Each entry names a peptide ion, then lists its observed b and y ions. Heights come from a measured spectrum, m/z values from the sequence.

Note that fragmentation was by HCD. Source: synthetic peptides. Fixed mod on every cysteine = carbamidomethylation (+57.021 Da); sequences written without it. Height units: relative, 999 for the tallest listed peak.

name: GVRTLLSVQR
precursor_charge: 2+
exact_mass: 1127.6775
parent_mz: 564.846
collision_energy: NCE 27
mass: [954.573, 826.515, 816.494, 727.446, 715.446, 640.414, 602.362, 489.278, 313.198, 175.119, 157.097]
height: [905, 473, 670, 301, 189, 335, 331, 292, 406, 999, 257]
assignment: ["b9", "b8", "y7", "b7", "y6", "b6", "y5", "y4", "b3", "y1", "b2"]

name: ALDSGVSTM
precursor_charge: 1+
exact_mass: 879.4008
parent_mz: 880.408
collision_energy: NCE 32
mass: [731.357, 630.309, 581.260, 543.277, 494.228, 444.209, 437.206, 387.187, 338.138, 300.155, 251.106, 185.128, 150.058]
height: [20, 110, 24, 392, 25, 999, 25, 268, 191, 726, 355, 477, 183]
assignment: ["b8", "b7", "y6", "b6", "y5", "b5", "y4", "b4", "y3", "b3", "y2", "b2", "y1"]

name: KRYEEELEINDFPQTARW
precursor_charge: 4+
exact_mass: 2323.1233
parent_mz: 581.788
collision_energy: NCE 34
mass: [1077.521, 982.473, 948.479, 835.394, 758.394, 710.341, 661.342, 652.828, 595.806, 577.309, 539.264, 533.283, 474.743, 473.897, 432.235, 418.201, 379.701, 361.198, 205.097]
height: [290, 72, 188, 169, 999, 544, 485, 89, 155, 108, 620, 510, 185, 59, 75, 80, 646, 196, 481]
assignment: ["b8", "b16++", "b7", "b6", "y6", "b11++", "y5", "b10++", "b9++", "b4", "b8++", "y4", "b7++", "b11+++", "y3", "b6++", "y6++", "y2", "y1"]

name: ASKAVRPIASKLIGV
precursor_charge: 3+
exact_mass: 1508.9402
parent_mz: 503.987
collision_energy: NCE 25
mass: [897.577, 823.515, 719.959, 696.938, 687.440, 676.443, 668.427, 616.403, 612.395, 611.885, 576.877, 555.343, 527.343, 491.296, 449.292, 447.780, 412.261, 401.276, 358.208, 307.193, 288.192, 287.171, 175.108, 159.076, 118.086]
height: [23, 12, 57, 19, 19, 286, 122, 19, 999, 228, 298, 133, 73, 8, 29, 20, 18, 13, 79, 105, 81, 58, 161, 116, 33]
assignment: ["y9", "b8", "y14++", "b14++", "y7", "y13++", "b13++", "y6", "y12++", "b12++", "y11++", "b11++", "y10++", "b10++", "y9++", "b9++", "b8++", "y4", "b4", "b6++", "y3", "b3", "y2", "b2", "y1"]